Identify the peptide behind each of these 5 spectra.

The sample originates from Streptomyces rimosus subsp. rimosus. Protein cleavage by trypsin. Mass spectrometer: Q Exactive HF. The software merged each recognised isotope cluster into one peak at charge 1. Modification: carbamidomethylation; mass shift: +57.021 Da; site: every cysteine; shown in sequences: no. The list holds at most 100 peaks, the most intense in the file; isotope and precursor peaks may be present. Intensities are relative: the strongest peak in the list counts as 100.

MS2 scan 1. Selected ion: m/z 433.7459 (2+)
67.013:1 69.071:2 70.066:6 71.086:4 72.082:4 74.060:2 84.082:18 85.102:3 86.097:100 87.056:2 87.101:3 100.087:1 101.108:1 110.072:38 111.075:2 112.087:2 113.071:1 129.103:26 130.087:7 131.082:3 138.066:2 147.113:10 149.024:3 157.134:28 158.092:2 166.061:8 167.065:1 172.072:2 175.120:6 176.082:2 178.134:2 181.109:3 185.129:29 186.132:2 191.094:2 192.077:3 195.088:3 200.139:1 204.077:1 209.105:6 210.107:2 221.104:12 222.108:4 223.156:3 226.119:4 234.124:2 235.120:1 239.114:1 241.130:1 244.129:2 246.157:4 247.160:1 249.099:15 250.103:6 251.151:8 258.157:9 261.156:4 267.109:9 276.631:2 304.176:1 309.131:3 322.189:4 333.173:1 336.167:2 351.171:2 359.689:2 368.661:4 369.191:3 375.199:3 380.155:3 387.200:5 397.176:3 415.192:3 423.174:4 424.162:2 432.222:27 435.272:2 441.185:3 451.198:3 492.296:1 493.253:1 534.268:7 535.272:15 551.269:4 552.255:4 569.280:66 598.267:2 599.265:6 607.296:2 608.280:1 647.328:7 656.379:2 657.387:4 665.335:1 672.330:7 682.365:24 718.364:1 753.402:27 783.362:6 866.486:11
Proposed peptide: IALHGNNK
Probability correct: 99%
Next best: none found
Modifications: none
Mass error: +0.3 ppm
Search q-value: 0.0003
Ion assignments: Imm-K-NH3 at 84.082 | Imm-L/I at 86.097 | Imm-N at 87.056 | Imm-L/I 13C at 87.101 | Imm-K at 101.108 | Imm-H at 110.072 | Imm-H 13C at 111.075 | y1-H2O at 129.103 | y1-NH3 at 130.087 | y1 at 147.113 | a2 at 157.134 | GN internal at 172.072 | b2 at 185.129 | b2 13C at 186.132 | HG internal at 195.088 | LH-CO internal at 223.156 | y2-NH3 at 244.129 | LH internal at 251.151 | y2 at 261.156 | y5-NH3++ at 276.631 | HGN internal at 309.131 | ALH internal at 322.189 | y6-NH3++ at 333.173 | y3 at 375.199 | y4-NH3 at 415.192 | HGNN internal at 423.174 | b5 at 492.296 | y5-NH3 at 552.255 | y5 at 569.280 | y6-NH3 at 665.335 | y6 at 682.365 | y7 at 753.402 | precursor at 866.486

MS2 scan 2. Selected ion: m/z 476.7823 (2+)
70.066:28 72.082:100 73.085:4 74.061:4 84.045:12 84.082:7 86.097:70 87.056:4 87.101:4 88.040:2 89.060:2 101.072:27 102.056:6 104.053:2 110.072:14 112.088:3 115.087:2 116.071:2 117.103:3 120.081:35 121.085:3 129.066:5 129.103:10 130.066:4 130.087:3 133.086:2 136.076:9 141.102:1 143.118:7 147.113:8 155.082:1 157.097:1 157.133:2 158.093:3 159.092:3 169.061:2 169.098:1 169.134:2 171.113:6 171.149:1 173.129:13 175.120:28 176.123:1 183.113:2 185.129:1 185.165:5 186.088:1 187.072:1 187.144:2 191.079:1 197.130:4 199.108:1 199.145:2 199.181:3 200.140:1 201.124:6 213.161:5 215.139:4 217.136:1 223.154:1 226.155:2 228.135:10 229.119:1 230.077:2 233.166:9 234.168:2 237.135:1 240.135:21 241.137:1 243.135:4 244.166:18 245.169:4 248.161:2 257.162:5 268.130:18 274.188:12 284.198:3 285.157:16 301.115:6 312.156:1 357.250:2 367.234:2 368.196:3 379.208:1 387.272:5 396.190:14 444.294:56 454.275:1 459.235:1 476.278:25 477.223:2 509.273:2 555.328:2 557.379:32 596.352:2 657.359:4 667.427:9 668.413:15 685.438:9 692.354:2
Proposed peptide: [Gln->pyro-Glu]-QGVQLGLVR
Probability correct: 99%
Next best: none found
Modifications: cyclisation to pyroglutamate on the N-terminus
Mass error: -0.1 ppm
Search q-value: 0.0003
Ion assignments: Imm-V at 72.082 | Imm-V 13C at 73.085 | a1 at 84.045 | Imm-L/I at 86.097 | Imm-L/I 13C at 87.101 | Imm-Q at 101.072 | Imm-R-NH3 at 112.088 | GV-CO internal at 129.103 | LG-CO internal at 143.118 | GV internal at 157.097 | y1-NH3 at 158.093 | b2 at 169.061 | LG internal at 171.113 | y1 at 175.120 | y1 13C at 176.123 | LV-CO internal at 185.165 | VQ-CO internal at 200.140 | LV internal at 213.161 | VQ internal at 228.135 | a3 at 240.135 | a3 13C at 241.137 | y2-NH3 at 257.162 | b3 at 268.130 | y2 at 274.188 | LGL internal at 284.198 | GVQ internal at 285.157 | a4 at 368.196 | y3 at 387.272 | b4 at 396.190 | y4 at 444.294 | b5 at 509.273 | y5 at 557.379 | y6-NH3 at 668.413 | y6 at 685.438

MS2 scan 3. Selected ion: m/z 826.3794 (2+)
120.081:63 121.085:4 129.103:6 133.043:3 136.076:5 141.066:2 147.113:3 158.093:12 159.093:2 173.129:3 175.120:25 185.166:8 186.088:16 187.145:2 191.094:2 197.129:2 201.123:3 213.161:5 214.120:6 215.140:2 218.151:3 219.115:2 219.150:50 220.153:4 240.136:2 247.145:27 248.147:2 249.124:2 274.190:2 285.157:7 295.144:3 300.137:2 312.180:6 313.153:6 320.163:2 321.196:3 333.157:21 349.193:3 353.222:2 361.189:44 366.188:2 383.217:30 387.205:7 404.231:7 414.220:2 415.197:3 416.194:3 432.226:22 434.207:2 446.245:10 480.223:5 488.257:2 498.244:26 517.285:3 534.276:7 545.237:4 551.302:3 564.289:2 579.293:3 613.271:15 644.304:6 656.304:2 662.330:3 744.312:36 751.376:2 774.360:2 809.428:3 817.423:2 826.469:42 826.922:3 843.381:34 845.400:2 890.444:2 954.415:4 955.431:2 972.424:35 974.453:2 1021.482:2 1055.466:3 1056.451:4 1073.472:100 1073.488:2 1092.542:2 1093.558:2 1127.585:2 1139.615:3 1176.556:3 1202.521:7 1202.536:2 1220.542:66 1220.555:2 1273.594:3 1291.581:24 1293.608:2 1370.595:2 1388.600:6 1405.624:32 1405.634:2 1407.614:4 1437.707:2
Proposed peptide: FVNAFTEVMDDAHR
Probability correct: 99%
Next best: none found
Modifications: none
Mass error: -1.1 ppm
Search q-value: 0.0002
Ion assignments: Imm-F at 120.081 | Imm-F 13C at 121.085 | y1-NH3 at 158.093 | y1 at 175.120 | NA internal at 186.088 | VN internal at 214.120 | AF internal at 219.115 | a2 at 219.150 | a2 13C at 220.153 | b2 at 247.145 | b2 13C at 248.147 | FT internal at 249.124 | VNA internal at 285.157 | y2 at 312.180 | AFT internal at 320.163 | NAF internal at 333.157 | b3 at 361.189 | y3-NH3 at 366.188 | y3 at 383.217 | a4 at 404.231 | b4-H2O at 414.220 | b4-NH3 at 415.197 | b4 at 432.226 | NAFT internal at 434.207 | y4 at 498.244 | a5 at 551.302 | b5 at 579.293 | y5 at 613.271 | b6-H2O at 662.330 | y6 at 744.312 | y7 at 843.381 | b8-H2O at 890.444 | y8-H2O at 954.415 | y8 at 972.424 | b9-H2O at 1021.482 | y9-H2O at 1055.466 | y9-NH3 at 1056.451 | y9 at 1073.472 | y10-H2O at 1202.521 | y10 at 1220.542 | y11 at 1291.581 | y12-NH3 at 1388.600 | y12 at 1405.624

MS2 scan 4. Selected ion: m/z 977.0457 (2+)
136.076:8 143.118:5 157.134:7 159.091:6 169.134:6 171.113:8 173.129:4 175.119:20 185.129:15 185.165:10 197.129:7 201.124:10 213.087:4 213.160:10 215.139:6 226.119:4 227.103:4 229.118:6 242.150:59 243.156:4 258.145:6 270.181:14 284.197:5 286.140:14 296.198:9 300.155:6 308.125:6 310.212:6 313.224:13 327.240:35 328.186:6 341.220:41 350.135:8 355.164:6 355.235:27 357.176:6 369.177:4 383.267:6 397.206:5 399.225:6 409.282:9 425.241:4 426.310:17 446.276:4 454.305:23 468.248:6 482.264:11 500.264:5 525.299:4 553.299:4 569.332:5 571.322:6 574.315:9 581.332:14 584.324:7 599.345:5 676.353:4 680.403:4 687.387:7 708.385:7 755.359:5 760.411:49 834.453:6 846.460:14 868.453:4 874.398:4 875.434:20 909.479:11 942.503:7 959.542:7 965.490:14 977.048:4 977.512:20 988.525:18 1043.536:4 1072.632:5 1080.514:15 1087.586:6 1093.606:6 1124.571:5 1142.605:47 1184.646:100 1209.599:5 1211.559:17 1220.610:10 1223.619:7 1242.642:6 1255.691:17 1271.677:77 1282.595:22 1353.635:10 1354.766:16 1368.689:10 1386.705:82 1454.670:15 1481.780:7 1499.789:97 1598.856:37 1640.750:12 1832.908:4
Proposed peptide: IAGLVLDSPVLDWQATVR
Probability correct: 99%
Next best: none found
Modifications: none
Mass error: +1.9 ppm
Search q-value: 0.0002
Ion assignments: GL-CO internal at 143.118 | a2 at 157.134 | Imm-W at 159.091 | PV-CO internal at 169.134 | GL internal at 171.113 | TV-CO internal at 173.129 | y1 at 175.119 | b2 at 185.129 | LV-CO internal at 185.165 | PV internal at 197.129 | TV internal at 201.124 | LV internal at 213.160 | LD internal at 229.118 | b3 at 242.150 | b3 13C at 243.156 | GLV internal at 270.181 | PVL internal at 310.212 | a4 at 327.240 | VLD internal at 328.186 | AGLV internal at 341.220 | b4 at 355.235 | GLVL internal at 383.267 | PVLD internal at 425.241 | a5 at 426.310 | y4 at 446.276 | b5 at 454.305 | y6 at 760.411 | y7 at 875.434 | precursor++ at 977.048 | y8 at 988.525 | y9 at 1087.586 | y10 at 1184.646 | y11 at 1271.677 | y12-H2O at 1368.689 | y12 at 1386.705 | y13-H2O at 1481.780 | y13 at 1499.789 | y14 at 1598.856

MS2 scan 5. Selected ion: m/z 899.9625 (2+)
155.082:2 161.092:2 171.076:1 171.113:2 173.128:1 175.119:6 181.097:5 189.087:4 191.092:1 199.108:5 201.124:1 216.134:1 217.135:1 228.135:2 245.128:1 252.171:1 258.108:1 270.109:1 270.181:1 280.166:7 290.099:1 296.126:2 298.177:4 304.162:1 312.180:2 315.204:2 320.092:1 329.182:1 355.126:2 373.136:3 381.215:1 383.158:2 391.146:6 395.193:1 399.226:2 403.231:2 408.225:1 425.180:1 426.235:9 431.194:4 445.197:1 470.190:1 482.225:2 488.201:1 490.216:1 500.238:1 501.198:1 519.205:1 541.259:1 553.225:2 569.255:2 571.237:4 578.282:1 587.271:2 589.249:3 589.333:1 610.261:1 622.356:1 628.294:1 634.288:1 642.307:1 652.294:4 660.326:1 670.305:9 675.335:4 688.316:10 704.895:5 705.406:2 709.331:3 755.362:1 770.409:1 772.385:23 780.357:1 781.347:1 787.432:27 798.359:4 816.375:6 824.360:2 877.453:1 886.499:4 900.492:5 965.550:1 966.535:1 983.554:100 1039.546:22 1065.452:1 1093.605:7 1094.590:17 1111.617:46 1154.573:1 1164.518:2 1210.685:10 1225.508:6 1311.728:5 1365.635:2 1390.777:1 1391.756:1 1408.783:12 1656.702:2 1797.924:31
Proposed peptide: TSSDPTVQPVPTSVVER
Probability correct: 99%
Next best: none found
Modifications: none
Mass error: -0.2 ppm
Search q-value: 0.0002
Ion assignments: a2 at 161.092 | b2-H2O at 171.076 | PT-CO internal at 171.113 | TV-CO internal at 173.128 | y1 at 175.119 | PT-H2O internal at 181.097 | b2 at 189.087 | PT internal at 199.108 | TV internal at 201.124 | VQ internal at 228.135 | b3-H2O at 258.108 | PTV-H2O internal at 280.166 | SSD internal at 290.099 | PTV internal at 298.177 | y2 at 304.162 | TVQ internal at 329.182 | b4-H2O at 373.136 | b4 at 391.146 | y3 at 403.231 | PTVQ internal at 426.235 | b5-H2O at 470.190 | b5 at 488.201 | b6-H2O at 571.237 | b6 at 589.249 | y5 at 589.333 | PTVQPV internal at 622.356 | a7 at 660.326 | b7-H2O at 670.305 | b7 at 688.316 | y13++ at 704.895 | y7-NH3 at 770.409 | y7 at 787.432 | b8-H2O at 798.359 | b8 at 816.375 | y8 at 886.499 | y9-H2O at 965.550 | y9-NH3 at 966.535 | y9 at 983.554 | y10-H2O at 1093.605 | y10-NH3 at 1094.590 | y10 at 1111.617 | y11 at 1210.685 | y12 at 1311.728 | y13-H2O at 1390.777 | y13-NH3 at 1391.756 | y13 at 1408.783